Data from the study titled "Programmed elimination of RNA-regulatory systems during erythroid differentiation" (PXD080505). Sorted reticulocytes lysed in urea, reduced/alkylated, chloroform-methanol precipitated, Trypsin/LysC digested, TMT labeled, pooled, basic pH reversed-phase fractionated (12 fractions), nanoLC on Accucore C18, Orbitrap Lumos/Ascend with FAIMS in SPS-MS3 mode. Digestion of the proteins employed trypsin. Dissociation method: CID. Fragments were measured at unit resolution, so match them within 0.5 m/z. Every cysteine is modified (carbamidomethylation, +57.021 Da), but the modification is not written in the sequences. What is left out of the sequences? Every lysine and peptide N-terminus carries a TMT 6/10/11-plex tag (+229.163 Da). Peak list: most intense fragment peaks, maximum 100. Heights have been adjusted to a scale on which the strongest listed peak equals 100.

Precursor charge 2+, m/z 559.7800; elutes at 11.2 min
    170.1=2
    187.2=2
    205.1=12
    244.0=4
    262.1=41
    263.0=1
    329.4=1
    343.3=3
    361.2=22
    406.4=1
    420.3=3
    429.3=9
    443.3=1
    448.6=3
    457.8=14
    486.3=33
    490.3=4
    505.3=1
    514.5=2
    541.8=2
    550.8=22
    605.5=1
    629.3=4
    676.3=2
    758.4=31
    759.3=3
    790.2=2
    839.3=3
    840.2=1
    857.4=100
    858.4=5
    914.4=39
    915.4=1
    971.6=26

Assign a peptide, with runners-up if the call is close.
VNADEVGGE
Posterior probability: 0.99

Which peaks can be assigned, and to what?
205.1 -> y2 +GE, 262.1 -> y3 +G, 361.2 -> y4 +V, 490.3 -> y5 +E, 443.3 -> b2 +VN, 629.3 -> b4 +AD, 758.4 -> b5 +E, 857.4 -> b6 +V, 914.4 -> b7 +G, 971.6 -> b8 +G, 244.0 -> y3-H2O, 839.3 -> b6-H2O, 486.3 -> a3, 550.8 -> p-H2O++, 759.3 -> b5 13C, 840.2 -> b6-H2O 13C, 858.4 -> b6 13C, 915.4 -> b7 13C

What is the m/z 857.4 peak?
Identity of m/z 857.4: b6 - the first 6 residues (VNADEV), charge 1+.

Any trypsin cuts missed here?
No missed sites.

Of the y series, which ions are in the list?
y2, y3, y4 and y5.

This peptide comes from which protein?
Beta-globin (Hbbt1, A8DUK2, Mus musculus), residues 19 to 27 (other genes whose proteins hold it: 1).